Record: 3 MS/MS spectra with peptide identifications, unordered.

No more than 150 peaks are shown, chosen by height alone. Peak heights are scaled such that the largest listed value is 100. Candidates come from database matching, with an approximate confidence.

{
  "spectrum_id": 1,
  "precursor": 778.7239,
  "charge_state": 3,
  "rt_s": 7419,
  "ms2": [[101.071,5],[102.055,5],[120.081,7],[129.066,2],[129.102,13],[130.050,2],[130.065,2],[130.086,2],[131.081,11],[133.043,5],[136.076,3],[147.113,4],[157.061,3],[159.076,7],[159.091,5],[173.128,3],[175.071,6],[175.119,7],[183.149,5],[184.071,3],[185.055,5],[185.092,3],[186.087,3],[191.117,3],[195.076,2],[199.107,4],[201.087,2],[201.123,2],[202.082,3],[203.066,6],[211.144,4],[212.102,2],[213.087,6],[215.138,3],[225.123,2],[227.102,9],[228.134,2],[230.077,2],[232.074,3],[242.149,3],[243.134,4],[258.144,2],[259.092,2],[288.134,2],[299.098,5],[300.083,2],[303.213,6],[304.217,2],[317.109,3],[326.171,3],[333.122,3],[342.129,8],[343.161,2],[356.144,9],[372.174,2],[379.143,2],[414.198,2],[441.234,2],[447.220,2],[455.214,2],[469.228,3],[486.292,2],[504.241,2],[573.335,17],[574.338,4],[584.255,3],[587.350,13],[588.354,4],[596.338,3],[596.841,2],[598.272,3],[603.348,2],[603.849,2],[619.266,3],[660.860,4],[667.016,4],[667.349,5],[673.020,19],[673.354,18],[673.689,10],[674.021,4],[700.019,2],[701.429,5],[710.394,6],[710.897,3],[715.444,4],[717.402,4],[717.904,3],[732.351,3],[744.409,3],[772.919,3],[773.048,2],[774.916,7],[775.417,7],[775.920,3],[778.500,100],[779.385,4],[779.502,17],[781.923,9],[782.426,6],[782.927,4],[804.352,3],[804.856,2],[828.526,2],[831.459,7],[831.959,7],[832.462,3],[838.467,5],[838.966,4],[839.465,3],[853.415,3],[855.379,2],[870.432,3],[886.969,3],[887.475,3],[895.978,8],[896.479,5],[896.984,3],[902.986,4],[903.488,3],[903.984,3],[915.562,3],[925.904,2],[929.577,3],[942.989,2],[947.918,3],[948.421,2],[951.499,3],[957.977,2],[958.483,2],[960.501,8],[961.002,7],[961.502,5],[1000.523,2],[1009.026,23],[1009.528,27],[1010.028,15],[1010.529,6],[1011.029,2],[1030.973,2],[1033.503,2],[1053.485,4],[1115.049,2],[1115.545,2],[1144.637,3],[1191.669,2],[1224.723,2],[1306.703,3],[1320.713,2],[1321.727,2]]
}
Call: DSNPEEIEIDFETLKPSTLR selected as M+1 (very likely, 90%)
Modified residues: none | Species: Homo sapiens
Fragment ions: 102.055 is E immonium; 120.081 is F immonium; 175.071 is a2; 175.119 is y1; 185.055 is b2-H2O; 203.066 is b2; 299.098 is b3-H2O; 300.083 is b3-NH3; 317.109 is b3; 356.144 is int(PEE); 372.174 is int(EEI); 469.228 is int(PEEI); 573.335 is y5; 574.338 is y5 iso1; 596.338 is y10^2; 596.841 is y10^2 iso1; 598.272 is int(PEEIE); 673.020 is y17^3; 673.354 is y17^3 iso1; 673.689 is y17^3 iso2; 674.021 is y17^3 iso3; 701.429 is y6; 710.394 is y12^2; 710.897 is y12^2 iso1; 774.916 is y13^2; 775.417 is y13^2 iso1; 775.920 is y13^2 iso2; 831.459 is y14^2; 831.959 is y14^2 iso1; 832.462 is y14^2 iso2; 886.969 is y15-H2O^2; 887.475 is y15-H2O^2 iso1; 895.978 is y15^2; 896.479 is y15^2 iso1; 896.984 is y15^2 iso2; 915.562 is y8; 951.499 is y16-H2O^2; 960.501 is y16^2; 961.002 is y16^2 iso1; 961.502 is y16^2 iso2; 1009.026 is y17^2; 1009.528 is y17^2 iso1; 1010.028 is y17^2 iso2; 1010.529 is y17^2 iso3; 1191.669 is y10; 1306.703 is y11

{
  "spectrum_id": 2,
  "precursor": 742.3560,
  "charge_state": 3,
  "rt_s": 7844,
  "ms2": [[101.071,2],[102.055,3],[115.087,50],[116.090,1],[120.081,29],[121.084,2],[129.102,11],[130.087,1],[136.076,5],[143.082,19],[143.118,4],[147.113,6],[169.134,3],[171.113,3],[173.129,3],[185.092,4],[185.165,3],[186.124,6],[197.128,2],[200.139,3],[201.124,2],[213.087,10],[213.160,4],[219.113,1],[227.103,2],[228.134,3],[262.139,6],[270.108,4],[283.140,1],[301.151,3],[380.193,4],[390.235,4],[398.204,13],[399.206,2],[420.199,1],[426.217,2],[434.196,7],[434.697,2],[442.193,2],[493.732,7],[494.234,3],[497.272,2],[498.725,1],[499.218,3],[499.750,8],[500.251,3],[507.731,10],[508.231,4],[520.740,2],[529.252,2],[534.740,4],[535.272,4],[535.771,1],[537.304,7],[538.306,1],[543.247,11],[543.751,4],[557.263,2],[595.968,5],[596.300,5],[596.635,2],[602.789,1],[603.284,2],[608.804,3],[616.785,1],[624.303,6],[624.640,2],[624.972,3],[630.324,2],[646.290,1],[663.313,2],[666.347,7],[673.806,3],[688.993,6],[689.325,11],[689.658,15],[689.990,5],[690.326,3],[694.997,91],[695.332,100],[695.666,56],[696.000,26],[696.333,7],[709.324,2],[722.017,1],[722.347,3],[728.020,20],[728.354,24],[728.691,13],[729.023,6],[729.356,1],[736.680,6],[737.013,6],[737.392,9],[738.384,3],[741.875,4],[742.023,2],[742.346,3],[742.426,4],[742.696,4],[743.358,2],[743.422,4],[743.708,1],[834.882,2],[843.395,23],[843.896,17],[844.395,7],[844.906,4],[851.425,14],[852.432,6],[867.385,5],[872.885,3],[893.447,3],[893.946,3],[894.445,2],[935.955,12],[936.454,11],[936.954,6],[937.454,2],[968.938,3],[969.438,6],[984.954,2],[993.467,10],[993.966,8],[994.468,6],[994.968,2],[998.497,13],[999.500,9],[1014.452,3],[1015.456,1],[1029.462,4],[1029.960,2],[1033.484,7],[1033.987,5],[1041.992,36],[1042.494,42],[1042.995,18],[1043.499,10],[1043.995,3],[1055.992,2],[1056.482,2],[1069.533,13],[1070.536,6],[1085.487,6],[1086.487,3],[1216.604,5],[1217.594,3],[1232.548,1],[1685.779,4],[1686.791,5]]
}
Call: (carb)-VPDGKPENEFAFNAEFKDK (near certain, 99%)
Modified residues: carbamylation on the N-terminus | Species: Homo sapiens
Fragment ions: 102.055 is E immonium; 115.087 is a1; 116.090 is a1 iso1; 120.081 is F immonium; 121.084 is F immonium iso1; 129.102 is y1-H2O; 130.087 is y1-NH3; 143.082 is b1; 147.113 is y1; 185.092 is int(PD-CO); 186.124 is int(GK); 213.087 is int(PD); 219.113 is int(FA); 227.103 is int(PE); 262.139 is y2; 270.108 is int(PDG); 301.151 is int(DGK); 390.235 is y3; 398.204 is int(PDGK); 399.206 is int(PDGK) iso1; 426.217 is y7^2; 499.750 is y8^2; 500.251 is y8^2 iso1; 535.272 is y9^2; 535.771 is y9^2 iso1; 537.304 is y4; 538.306 is y4 iso1; 608.804 is y10^2; 624.303 is y16^3; 624.640 is y16^3 iso1; 624.972 is y16^3 iso2; 666.347 is y5; 694.997 is y18^3; 695.332 is y18^3 iso1; 695.666 is y18^3 iso2; 696.000 is y18^3 iso3; 736.680 is precursor-NH3^3; 737.013 is precursor-NH3^3 iso1; 834.882 is y14-NH3^2; 843.395 is y14^2; 843.896 is y14^2 iso1; 844.395 is y14^2 iso2; 851.425 is y7; 852.432 is y7 iso1; 935.955 is y16^2; 936.454 is y16^2 iso1; 936.954 is y16^2 iso2; 937.454 is y16^2 iso3; 984.954 is y17-NH3^2; 993.467 is y17^2; 993.966 is y17^2 iso1; 994.468 is y17^2 iso2; 994.968 is y17^2 iso3; 998.497 is y8; 999.500 is y8 iso1; 1033.484 is y18-NH3^2; 1033.987 is y18-NH3^2 iso1; 1041.992 is y18^2; 1042.494 is y18^2 iso1; 1042.995 is y18^2 iso2; 1043.499 is y18^2 iso3; 1069.533 is y9; 1070.536 is y9 iso1; 1216.604 is y10; 1685.779 is y14; 1686.791 is y14 iso1

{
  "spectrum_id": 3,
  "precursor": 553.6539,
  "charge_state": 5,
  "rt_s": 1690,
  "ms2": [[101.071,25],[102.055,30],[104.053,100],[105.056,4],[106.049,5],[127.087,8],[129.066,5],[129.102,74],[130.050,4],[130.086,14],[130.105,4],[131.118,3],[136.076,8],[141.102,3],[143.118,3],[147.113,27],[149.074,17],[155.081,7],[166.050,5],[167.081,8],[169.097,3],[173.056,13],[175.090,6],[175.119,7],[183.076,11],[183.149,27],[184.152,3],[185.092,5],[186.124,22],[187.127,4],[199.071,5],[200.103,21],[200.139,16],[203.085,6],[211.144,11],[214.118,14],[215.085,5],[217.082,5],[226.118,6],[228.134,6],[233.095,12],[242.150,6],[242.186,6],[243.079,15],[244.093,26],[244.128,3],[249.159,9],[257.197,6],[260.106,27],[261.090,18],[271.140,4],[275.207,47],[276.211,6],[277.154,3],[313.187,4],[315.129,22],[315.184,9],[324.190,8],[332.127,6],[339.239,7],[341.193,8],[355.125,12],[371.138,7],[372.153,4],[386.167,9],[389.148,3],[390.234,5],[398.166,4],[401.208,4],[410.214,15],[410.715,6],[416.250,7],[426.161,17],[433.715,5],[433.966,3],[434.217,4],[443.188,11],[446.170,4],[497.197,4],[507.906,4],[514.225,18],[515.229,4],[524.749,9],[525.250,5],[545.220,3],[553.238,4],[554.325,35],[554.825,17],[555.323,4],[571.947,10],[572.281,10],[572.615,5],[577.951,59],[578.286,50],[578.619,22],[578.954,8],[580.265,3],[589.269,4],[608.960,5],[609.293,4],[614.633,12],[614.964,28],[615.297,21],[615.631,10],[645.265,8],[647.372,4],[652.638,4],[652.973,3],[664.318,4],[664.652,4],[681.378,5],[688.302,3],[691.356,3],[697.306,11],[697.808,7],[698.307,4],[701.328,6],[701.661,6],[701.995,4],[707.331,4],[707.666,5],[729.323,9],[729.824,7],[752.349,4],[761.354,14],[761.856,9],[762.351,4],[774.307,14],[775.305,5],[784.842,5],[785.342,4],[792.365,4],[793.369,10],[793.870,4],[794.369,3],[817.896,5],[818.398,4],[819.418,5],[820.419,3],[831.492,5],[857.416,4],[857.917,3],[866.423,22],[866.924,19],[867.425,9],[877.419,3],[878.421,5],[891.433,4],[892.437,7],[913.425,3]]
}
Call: AQDGAAMEMQPLKSEEGGDGDEKDKK (near certain, 99%)
Modified residues: none | Species: Homo sapiens
Fragment ions: 101.071 is Q immonium; 102.055 is E immonium; 104.053 is M immonium; 105.056 is M immonium iso1; 129.066 is int(GA); 129.102 is y1-H2O; 130.086 is y1-NH3; 130.105 is y1-H2O iso1; 147.113 is y1; 173.056 is int(DG); 175.090 is int(AM-CO); 183.076 is b2-NH3; 183.149 is int(PL-CO); 184.152 is int(PL-CO) iso1; 199.071 is int(SE-H2O); 200.103 is b2; 203.085 is int(AM); 211.144 is int(PL); 217.082 is int(SE); 226.118 is int(QP); 233.095 is int(ME-CO); 242.186 is int(LK); 243.079 is int(ME-H2O); 244.093 is int(QD); 244.128 is int(KD); 257.197 is y2-H2O; 260.106 is int(MQ); 261.090 is int(ME); 275.207 is y2; 276.211 is y2 iso1; 315.129 is b3; 315.184 is y5-H2O^2; 324.190 is y5^2; 332.127 is int(AME); 339.239 is int(PLK); 355.125 is b4-NH3; 371.138 is int(EMQ-H2O); 372.153 is b4; 389.148 is int(EMQ); 390.234 is y3; 401.208 is y7-H2O^2; 410.214 is y7^2; 410.715 is y7^2 iso1; 426.161 is b5-NH3; 443.188 is b5; 497.197 is b6-NH3; 507.906 is y14^3; 514.225 is b6; 515.229 is b6 iso1; 524.749 is y10^2; 525.250 is y10^2 iso1; 577.951 is y16^3; 578.286 is y16^3 iso1; 578.619 is y16^3 iso2; 578.954 is y16^3 iso3; 580.265 is y11-H2O^2; 589.269 is y11^2; 645.265 is b7; 647.372 is y5; 664.318 is y18^3; 664.652 is y18^3 iso1; 688.302 is y13-H2O^2; 697.306 is y13^2; 697.808 is y13^2 iso1; 698.307 is y13^2 iso2; 707.331 is y19^3; 707.666 is y19^3 iso1; 752.349 is y14-H2O^2; 761.354 is y14^2; 761.856 is y14^2 iso1; 762.351 is y14^2 iso2; 774.307 is b8; 775.305 is b8 iso1; 817.896 is y15^2; 818.398 is y15^2 iso1; 819.418 is y7; 820.419 is y7 iso1; 857.416 is y16-H2O^2; 857.917 is y16-H2O^2 iso1; 866.423 is y16^2; 866.924 is y16^2 iso1; 867.425 is y16^2 iso2

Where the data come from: Sample species: Homo sapiens. The sample was digested using trypsin. Precursors were fragmented using HCD.